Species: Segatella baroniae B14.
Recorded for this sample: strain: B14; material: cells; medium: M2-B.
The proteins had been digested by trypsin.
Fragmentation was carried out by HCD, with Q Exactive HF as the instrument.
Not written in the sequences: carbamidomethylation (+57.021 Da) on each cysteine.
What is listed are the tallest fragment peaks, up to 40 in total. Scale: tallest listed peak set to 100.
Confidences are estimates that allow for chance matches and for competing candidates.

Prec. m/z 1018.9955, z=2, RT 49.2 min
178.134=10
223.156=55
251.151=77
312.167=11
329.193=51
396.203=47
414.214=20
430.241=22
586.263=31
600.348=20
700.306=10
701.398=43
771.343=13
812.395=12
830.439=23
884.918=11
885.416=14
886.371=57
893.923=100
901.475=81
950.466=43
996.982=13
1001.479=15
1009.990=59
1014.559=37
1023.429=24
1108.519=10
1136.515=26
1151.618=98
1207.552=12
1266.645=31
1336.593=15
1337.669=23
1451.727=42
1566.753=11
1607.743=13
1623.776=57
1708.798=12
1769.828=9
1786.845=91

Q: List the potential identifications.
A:
1) HLYGDNADHIAETGLTPGR | 99%

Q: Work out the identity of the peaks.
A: y3 329.193, y4 430.241, y6 600.348, y7 701.398, y8 830.439, y9 901.475, y10 1014.559, y11 1151.618, y12 1266.645, y14 1451.727, y15 1566.753, y16 1623.776, y16++ 812.395, y17 1786.845, y17++ 893.923, y18++ 950.466, b2 251.151, b3 414.214, b5 586.263, b6 700.306, b7 771.343, b8 886.371, b9 1023.429, b10 1136.515, b11 1207.552, b12 1336.593, b15 1607.743, b16 1708.798, y3-NH3 312.167, y17-H2O++ 884.918, y17-NH3++ 885.416, b3-H2O 396.203, a2 223.156, a10 1108.519, precursor-H2O++ 1009.990

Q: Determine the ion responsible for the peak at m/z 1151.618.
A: The peak at m/z 1151.618 belongs to y11, i.e. the last 11 residues (HIAETGLTPGR), charge 1+.

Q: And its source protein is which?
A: Putative lipoprotein (PBR_0364, D8DY15), residues 389 to 407.